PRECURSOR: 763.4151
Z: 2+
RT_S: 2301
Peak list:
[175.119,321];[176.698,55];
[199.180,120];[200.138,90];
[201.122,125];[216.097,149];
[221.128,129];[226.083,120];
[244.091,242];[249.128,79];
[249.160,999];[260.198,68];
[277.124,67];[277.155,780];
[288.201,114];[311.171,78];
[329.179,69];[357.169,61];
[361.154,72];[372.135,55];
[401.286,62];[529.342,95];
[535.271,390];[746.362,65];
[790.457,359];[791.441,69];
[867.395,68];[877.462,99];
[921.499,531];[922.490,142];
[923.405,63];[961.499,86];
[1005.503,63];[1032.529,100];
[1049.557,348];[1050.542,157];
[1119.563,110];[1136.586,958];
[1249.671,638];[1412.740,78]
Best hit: IYLSQMNFQLIR
ID confidence: 99%
Bond coverage: 10 of 11
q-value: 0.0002
Fragment assignments:
y_1 175.119
y_2 288.201
y_3 401.286
y_4 529.342
y_6 790.457
y_7 921.499
y_8 1049.557
y_9 1136.586
y_10 1249.671
y_11 1412.740
b_2 277.155
y_8-17 1032.529
y_9-17 1119.563
a_2 249.160
internal LS 201.122
internal SQ 216.097
internal LSQ-18 311.171
internal LSQ 329.179

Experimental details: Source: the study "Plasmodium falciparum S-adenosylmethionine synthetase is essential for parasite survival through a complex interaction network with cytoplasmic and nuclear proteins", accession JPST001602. Digestion of the proteins employed trypsin. Which fragmentation method? HCD.